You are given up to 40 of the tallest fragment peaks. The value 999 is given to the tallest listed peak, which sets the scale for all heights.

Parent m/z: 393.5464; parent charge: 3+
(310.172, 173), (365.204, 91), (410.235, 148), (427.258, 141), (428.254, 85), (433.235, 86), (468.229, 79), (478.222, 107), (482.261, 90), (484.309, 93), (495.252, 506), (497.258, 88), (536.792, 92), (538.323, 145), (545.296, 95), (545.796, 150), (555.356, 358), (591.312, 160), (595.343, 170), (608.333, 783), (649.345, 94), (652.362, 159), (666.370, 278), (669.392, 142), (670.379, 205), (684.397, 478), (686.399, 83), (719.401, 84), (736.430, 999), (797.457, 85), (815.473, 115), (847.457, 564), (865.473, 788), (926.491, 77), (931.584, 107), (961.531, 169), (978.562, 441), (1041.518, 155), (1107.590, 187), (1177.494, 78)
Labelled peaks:
y2+: 310.172
y4+: 495.252
y5+: 608.333
y6+: 736.430
y7+: 865.473
y7++: 433.235
y8+: 978.562
y9+: 1107.590
b6+: 684.397
y4-NH3+: 478.222
y5-NH3+: 591.312
y6-NH3+: 719.401
y7-H2O+: 847.457
y8-NH3+: 961.531
y9-H2O++: 545.296
y9-NH3++: 545.796
b6-H2O+: 666.370
internal KLGQ: 427.258
internal IEKL: 484.309
internal KLGQ 13C: 428.254
First choice: AEIEKLGQKY (confidence 99%)
Theoretical neutral mass: 1177.6343 Da
Explained intensity: 71%
Backbone bonds with an ion: 7 of 9
Protein: rRNA-processing protein FCF1 homolog (FCF1, Q9Y324)
Position in protein: 108-117
Residues whose order the peaks leave open: G7-Q8, K9-Y10

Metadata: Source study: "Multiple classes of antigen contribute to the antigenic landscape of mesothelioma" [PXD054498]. The sample was taken from Homo sapiens. Recorded for this sample: material: pleural effusion cells; clinical group: epithelioid malignant pleural mesothelioma; extract: HLA class I peptides (W6/32 immunoprecipitation). These are peptides measured without any protease digest. The instrument was Bruker Daltonics timsTOF series.